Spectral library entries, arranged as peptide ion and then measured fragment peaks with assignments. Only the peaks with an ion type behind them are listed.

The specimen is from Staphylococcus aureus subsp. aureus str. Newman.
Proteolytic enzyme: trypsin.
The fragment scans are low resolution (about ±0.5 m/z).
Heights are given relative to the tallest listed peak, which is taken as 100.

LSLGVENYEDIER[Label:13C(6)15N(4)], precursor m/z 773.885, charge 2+
• 427.27 <9> = y(3)
• 442.27 <5> = a(5)
• 452.25 <6> = b(5)-H2O
• 470.33 <9> = b(5)
• 542.28 <17> = y(4)
• 581.27 <11> = b(6)-H2O
• 665.01 <10> = y(11)-H2O++
• 671.38 <26> = y(5)
• 673.83 <70> = y(11)++
• 695.54 <7> = b(7)-H2O
• 717.31 <16> = y(12)++
• 765.02 <13> = precursor-H2O++
• 834.50 <22> = y(6)
• 858.40 <6> = b(8)-H2O
• 876.44 <7> = b(8)
• 948.49 <45> = y(7)
• 1005.58 <6> = b(9)
• 1059.43 <14> = y(8)-H2O
• 1077.55 <100> = y(8)
• 1120.57 <5> = b(10)
• 1176.54 <14> = y(9)
• 1233.61 <42> = y(10)
Confidence: 99%

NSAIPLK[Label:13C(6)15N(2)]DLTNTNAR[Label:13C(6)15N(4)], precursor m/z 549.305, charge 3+
• 185.14 <2> = y(1)
• 202.05 <5> = b(2)
• 255.07 <2> = b(3)-H2O
• 273.08 <9> = b(3)
• 368.21 <3> = b(4)-H2O
• 386.21 <10> = b(4)
• 531.42 <8> = b(10)++
• 585.38 <3> = y(5)
• 621.81 <11> = y(11)-H2O++
• 630.82 <100> = y(11)++
• 678.51 <3> = y(12)-H2O++
• 687.45 <22> = y(12)++
• 766.41 <4> = y(14)++
Confidence: 99%

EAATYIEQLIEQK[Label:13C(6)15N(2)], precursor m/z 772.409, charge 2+
• 412.27 <36> = y(3)
• 518.36 <25> = b(5)-H2O
• 525.33 <56> = y(4)
• 638.48 <25> = y(5)
• 895.63 <96> = y(7)
• 906.43 <18> = b(8)
• 1008.66 <100> = y(8)
• 1019.65 <47> = b(9)
• 1114.65 <39> = b(10)-H2O
• 1132.77 <74> = b(10)
• 1171.76 <46> = y(9)
• 1261.76 <19> = b(11)
• 1272.84 <19> = y(10)
Confidence: 99%